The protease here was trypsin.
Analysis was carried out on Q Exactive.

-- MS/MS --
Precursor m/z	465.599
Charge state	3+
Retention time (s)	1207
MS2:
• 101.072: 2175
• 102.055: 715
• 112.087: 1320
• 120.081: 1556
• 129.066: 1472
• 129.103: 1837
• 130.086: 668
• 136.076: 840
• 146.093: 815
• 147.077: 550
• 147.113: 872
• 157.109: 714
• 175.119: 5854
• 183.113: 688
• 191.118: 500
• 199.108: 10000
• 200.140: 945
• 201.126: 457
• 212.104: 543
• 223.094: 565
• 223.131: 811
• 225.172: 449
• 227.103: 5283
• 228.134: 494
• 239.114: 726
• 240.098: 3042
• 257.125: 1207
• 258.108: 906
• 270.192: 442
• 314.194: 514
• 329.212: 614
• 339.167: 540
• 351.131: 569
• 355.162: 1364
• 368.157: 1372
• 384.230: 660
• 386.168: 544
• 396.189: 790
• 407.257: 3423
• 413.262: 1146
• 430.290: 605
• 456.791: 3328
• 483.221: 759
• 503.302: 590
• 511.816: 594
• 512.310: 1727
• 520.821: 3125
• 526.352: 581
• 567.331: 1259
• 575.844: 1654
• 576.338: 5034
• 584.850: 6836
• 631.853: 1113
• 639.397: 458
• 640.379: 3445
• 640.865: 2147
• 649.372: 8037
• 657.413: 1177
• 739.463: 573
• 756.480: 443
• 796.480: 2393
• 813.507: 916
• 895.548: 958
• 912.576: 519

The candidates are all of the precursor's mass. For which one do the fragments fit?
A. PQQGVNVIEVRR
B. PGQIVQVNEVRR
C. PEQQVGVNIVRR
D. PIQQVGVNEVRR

Option: C; peptide: PEQQVGVNIVRR.

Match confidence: 99%
Peak assignments:
101.072 → imm. Q
102.055 → imm. E
112.087 → imm. R-NH3
157.109 → y1-H2O
175.119 → y1
199.108 → a2
200.140 → internal QV-CO
227.103 → b2
228.134 → internal QV
240.098 → internal EQ-H2O
257.125 → internal QQ
258.108 → internal EQ
314.194 → y2-NH3
329.212 → y5(2+)
355.162 → b3
368.157 → internal EQQ-H2O
386.168 → internal EQQ
407.257 → y7(2+)
413.262 → y3-NH3
430.290 → y3
456.791 → y8(2+)
483.221 → b4
512.310 → y9-NH3(2+)
520.821 → y9(2+)
526.352 → y4-NH3
576.338 → y10-NH3(2+)
584.850 → y10(2+)
640.865 → y11-NH3(2+)
649.372 → y11(2+)
657.413 → y5
739.463 → y6-NH3
756.480 → y6
796.480 → y7-NH3
813.507 → y7
895.548 → y8-NH3
912.576 → y8